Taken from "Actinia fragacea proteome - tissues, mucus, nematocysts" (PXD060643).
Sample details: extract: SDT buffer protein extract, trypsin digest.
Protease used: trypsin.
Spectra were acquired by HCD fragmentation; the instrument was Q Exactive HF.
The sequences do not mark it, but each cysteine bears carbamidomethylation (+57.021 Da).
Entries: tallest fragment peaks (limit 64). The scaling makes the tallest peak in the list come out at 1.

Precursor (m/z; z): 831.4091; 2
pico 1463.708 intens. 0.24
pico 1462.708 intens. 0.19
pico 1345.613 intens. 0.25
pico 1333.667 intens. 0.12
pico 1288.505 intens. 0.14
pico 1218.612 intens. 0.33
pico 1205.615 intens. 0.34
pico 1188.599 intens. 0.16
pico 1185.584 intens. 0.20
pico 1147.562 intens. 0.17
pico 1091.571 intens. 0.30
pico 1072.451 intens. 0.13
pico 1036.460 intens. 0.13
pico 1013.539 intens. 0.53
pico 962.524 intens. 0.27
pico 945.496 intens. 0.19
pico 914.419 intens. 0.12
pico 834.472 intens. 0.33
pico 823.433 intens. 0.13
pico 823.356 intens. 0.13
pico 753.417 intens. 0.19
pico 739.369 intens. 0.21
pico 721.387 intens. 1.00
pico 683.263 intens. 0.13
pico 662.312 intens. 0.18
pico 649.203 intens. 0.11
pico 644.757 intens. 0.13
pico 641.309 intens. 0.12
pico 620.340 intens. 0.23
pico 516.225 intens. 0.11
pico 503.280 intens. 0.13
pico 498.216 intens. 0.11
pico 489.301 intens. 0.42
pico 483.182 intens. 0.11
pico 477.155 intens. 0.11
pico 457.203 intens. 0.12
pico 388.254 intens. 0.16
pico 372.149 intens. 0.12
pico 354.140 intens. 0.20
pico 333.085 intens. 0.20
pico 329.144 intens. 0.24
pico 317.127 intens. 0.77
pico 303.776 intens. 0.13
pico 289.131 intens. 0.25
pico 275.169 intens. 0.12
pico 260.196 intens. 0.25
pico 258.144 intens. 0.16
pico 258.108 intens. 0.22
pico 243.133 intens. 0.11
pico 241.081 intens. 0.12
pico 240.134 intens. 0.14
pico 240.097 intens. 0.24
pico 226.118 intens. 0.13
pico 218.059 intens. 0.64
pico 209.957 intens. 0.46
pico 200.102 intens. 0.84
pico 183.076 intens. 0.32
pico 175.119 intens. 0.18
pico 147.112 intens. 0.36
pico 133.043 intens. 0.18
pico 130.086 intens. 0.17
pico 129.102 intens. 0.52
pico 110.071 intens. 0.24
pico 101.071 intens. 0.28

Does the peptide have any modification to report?
Negative.

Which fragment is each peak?
ion	m/z
Imm-Q	101.071
y1-H2O	129.102
y1-NH3	130.086
y1	147.112
b2-NH3	183.076
b2	200.102
y2	260.196
b3	329.144
int EQN-H2O	354.140
int EQN	372.149
y3	388.254
b4	457.203
y4	489.301
y5	620.340
b6-NH3	683.263
y6	721.387
y7	834.472
y8-NH3	945.496
y8	962.524
y9	1091.571
y10	1205.615
y11	1333.667
y12	1462.708
y12 iso1	1463.708

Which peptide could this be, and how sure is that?
AQEQNEQITMTQIK
ID confidence: 99%
Probable co-eluting peptide: CGVCGDPYHLEVQK, 2+, precursor 831.37. Ions: b2 218.059, y2 275.169, b3 317.127, b4 477.155, y4 503.280, b6 649.203, y6 753.417, y8 1013.539, y10 1185.584, b11 1288.505, y11 1345.613